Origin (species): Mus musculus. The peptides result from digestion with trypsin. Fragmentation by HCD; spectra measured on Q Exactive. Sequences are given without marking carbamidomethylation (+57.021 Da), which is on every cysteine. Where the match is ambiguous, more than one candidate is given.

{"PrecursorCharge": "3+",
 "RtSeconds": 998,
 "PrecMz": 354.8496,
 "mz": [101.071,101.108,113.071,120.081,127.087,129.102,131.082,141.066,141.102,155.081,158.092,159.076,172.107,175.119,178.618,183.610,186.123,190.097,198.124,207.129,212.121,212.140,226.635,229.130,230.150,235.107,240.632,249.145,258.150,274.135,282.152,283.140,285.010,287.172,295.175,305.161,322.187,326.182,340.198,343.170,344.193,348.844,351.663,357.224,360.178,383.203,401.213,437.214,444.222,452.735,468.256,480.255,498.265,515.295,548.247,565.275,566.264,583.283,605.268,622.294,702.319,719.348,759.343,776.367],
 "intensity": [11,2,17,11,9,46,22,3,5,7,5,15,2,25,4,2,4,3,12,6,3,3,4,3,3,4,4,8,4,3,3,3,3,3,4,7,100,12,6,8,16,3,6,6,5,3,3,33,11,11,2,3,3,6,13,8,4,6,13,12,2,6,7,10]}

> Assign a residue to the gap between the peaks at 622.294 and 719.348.
Measured gap 97.054 versus residue mass 97.053: a match to proline (P).

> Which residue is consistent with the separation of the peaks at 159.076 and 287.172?
The separation is 128.096, consistent with lysine (K) at residue mass 128.095.

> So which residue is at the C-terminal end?
Arginine, R.

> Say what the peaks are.
175.119 y1 +R | 322.187 y2 +F | 437.214 y3 +D | 565.275 y4 +Q | 283.140 y4++ | 622.294 y5 +G | 719.348 y6 +P | 360.178 y6++ | 776.367 y7 +G | 452.735 y8++ +K | 159.076 b2 +GT | 287.172 b3 +K | 344.193 b4 +G | 498.265 b6 +PG | 158.092 y1-NH3 | 305.161 y2-NH3 | 548.247 y4-NH3 | 274.135 y4-H2O++ | 605.268 y5-NH3 | 702.319 y6-NH3 | 351.663 y6-NH3++ | 759.343 y7-NH3 | 444.222 y8-NH3++ | 141.066 b2-H2O | 326.182 b4-H2O | 212.121 b5-H2O++ | 480.255 b6-H2O | 240.632 b6-H2O++ | 131.082 a2 | 348.844 parent-H2O+++ | 127.087 int(GP-CO) | 155.081 int(GP) | 186.123 int(KG) | 212.140 int(TK-H2O) | 230.150 int(TK) | 340.198 int(KGPG) | 101.071 imm(Q) | 101.108 imm(K) | 120.081 imm(F)

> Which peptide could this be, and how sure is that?
GTKGPGQDFR (very high, 99%)

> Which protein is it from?
Prostaglandin-H2 D-isomerase (Ptgds, O09114), residues 135 to 144.

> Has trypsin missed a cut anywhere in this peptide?
The sequence shows 1: after K3.

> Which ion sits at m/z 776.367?
m/z 776.367 is due to y7, that is, the last 7 residues (GPGQDFR), charge 1+.

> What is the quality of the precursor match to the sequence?
Against the calculated m/z of 354.8491, the error is +1.5 ppm.